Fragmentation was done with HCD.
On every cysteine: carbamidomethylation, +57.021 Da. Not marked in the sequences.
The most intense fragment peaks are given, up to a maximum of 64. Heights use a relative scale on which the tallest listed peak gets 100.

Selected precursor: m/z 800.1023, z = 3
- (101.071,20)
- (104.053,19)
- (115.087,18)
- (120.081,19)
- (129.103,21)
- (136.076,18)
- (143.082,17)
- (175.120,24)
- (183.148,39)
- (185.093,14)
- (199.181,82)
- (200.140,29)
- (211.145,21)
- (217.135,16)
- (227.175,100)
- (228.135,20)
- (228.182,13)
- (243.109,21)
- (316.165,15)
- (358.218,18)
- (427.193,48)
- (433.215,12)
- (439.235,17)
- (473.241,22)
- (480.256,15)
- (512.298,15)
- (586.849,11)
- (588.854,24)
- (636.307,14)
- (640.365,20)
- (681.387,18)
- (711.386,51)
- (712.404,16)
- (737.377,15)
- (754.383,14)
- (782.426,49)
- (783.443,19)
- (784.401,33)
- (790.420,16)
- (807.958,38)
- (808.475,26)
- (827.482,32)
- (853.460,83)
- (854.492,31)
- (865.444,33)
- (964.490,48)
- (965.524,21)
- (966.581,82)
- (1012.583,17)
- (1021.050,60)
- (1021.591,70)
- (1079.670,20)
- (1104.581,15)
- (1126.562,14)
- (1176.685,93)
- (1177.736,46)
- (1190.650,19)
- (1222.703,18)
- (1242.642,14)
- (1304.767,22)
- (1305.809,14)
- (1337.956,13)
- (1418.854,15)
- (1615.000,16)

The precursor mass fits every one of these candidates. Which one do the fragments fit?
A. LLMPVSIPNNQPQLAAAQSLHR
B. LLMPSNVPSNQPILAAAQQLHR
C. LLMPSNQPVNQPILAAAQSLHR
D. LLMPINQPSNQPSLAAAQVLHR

(C)
The b and y ion matches total 9 for A, 5 for B, 14 for C and 4 for D.

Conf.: firm
Annotated peaks:
- Imm-Q, 101.071
- Imm-M, 104.053
- y(1), 175.120
- a(2), 199.181
- b(2), 227.175
- b(3), 358.218
- int. PSNQ, 427.193
- y(4), 512.298
- y(11)²⁺, 588.854
- y(5), 640.365
- y(6), 711.386
- y(7), 782.426
- b(7), 784.401
- y(15)²⁺, 807.958
- y(8), 853.460
- y(19)²⁺, 1021.050
- y(11), 1176.685
- y(12), 1304.767